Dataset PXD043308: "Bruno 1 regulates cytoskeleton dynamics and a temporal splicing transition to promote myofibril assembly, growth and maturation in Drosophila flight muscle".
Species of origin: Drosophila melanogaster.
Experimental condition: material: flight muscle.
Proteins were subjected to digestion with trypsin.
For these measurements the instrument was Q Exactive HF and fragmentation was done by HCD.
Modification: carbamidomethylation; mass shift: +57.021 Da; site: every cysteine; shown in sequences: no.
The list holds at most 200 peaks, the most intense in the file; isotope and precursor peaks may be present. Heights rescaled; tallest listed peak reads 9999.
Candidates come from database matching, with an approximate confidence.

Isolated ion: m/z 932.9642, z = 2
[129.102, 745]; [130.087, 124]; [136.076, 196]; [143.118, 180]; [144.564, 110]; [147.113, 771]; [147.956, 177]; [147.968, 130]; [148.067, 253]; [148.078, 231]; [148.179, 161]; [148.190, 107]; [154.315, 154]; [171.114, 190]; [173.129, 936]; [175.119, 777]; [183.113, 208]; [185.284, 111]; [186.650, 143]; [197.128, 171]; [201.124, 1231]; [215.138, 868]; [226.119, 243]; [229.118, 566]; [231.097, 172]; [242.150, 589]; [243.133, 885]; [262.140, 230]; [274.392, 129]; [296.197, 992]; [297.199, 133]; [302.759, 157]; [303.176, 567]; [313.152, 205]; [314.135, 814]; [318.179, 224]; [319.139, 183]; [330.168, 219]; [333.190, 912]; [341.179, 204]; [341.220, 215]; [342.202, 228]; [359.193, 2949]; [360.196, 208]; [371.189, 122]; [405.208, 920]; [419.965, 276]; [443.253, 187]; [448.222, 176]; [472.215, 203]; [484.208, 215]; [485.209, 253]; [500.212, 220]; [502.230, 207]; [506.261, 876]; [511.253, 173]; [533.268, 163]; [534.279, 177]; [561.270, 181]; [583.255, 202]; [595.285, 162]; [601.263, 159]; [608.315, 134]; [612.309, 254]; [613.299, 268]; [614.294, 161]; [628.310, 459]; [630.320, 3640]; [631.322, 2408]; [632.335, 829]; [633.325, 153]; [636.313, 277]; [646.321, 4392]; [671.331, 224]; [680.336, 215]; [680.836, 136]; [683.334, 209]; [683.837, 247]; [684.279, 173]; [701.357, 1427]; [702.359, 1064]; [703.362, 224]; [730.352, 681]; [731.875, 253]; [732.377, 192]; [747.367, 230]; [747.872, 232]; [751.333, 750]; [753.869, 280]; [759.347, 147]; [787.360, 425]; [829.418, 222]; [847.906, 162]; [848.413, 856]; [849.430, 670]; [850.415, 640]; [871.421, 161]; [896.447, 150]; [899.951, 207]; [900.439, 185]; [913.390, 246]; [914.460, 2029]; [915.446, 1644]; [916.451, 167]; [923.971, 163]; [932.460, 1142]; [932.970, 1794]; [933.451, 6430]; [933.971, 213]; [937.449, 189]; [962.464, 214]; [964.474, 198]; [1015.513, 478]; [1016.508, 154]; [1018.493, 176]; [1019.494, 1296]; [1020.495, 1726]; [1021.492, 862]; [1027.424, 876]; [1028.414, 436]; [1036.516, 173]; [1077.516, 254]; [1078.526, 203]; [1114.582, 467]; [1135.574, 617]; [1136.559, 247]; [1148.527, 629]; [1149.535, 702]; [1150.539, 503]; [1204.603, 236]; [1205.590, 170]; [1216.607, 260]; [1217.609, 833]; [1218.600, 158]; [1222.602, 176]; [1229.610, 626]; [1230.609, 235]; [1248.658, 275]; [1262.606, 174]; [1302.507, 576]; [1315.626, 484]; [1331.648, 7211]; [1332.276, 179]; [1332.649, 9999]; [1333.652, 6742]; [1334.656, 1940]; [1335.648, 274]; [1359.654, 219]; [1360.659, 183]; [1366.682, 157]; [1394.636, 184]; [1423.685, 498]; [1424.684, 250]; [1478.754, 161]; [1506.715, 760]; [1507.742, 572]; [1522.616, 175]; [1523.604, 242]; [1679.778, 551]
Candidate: GLAEAGHDVSVVSHFPDK
Estimated probability: 99%
Bonds covered: 16 of 17 | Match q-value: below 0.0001 | Measured neutral mass: 1863.914 Da | Order taken from the database: G1-L2
Fragment ions:
359.193,y3
506.261,y4
147.113,y1
1506.715,b15
751.333,b8
129.102,y1-H2O
730.352,y6
850.415,b9
1229.610,y11
1135.574,b12
242.150,b3
1423.685,y13
1015.513,y9
1114.582,y10
753.869,b15^2
636.313,b7
1424.684,y13 13C
683.837,y12^2
1204.603,b13-H2O
1230.609,y11 13C
747.872,y14^2
262.140,y2
671.331,b14-H2O^2
829.418,y7
1359.654,b14
680.336,b14^2
360.196,y3 13C
341.179,y3-H2O
171.114,b2
937.449,b10
1360.659,b14 13C
143.118,a2
1222.602,b13
1018.493,b11-H2O
1036.516,b11
923.971,parent-H2O^2
847.906,y16^2
1366.682,y12
1016.508,y9 13C
680.836,b14^2 13C
608.315,a7
130.087,y1-NH3
371.189,b4